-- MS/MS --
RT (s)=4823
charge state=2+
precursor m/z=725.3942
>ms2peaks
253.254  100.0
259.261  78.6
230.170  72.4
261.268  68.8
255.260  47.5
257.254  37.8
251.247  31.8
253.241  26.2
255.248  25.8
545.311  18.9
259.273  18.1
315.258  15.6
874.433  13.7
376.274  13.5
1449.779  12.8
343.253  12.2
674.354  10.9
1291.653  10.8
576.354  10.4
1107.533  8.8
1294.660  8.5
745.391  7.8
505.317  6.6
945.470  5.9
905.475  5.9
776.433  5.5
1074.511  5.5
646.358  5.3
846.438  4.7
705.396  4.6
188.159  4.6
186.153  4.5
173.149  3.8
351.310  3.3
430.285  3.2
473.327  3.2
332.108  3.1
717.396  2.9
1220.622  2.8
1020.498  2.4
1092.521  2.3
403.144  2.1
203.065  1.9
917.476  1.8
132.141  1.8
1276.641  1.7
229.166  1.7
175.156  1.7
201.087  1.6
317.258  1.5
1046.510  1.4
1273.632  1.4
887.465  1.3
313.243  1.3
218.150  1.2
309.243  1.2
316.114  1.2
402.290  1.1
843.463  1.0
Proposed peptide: [TMT6plex]-ISDEAEAEK[TMT6plex] - 0.99
Modified residues: a TMT 6/10/11-plex tag on the N-terminus and a TMT 6/10/11-plex tag on K9
Error: -1.8 ppm
Matched intensity: 34%
Cleavages seen: 8 of 8
Precursor neutral mass: 1448.774 Da
Assigned peaks: [(230.170, "whole tag"), (545.311, "b3"), (315.258, "a1"), (874.433, "b6"), (376.274, "y1"), (1449.779, "precursor"), (343.253, "b1"), (674.354, "b4"), (576.354, "y3"), (1107.533, "y8"), (745.391, "b5"), (505.317, "y2"), (945.470, "b7"), (905.475, "y6"), (776.433, "y5"), (1074.511, "b8"), (646.358, "a4"), (846.438, "a6"), (705.396, "y4"), (430.285, "b2"), (332.108, "SDE internal"), (717.396, "a5"), (1020.498, "y7"), (403.144, "SDEA internal"), (917.476, "a7"), (887.465, "y6-H2O"), (316.114, "DEA internal"), (402.290, "a2")]

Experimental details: Species: Mytilus galloprovincialis. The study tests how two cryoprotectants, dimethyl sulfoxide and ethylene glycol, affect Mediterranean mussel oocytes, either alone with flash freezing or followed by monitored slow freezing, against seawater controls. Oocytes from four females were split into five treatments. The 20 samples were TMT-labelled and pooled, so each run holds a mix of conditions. Experimental condition: material: oocytes; multiplexed conditions: seawater control, DMSO 1.5 M, ethylene glycol 1.5 M, each cryoprotectant with flash freezing or monitored slow freezing; fraction: 1. Protein cleavage by trypsin. Spectra from LTQ Orbitrap Elite.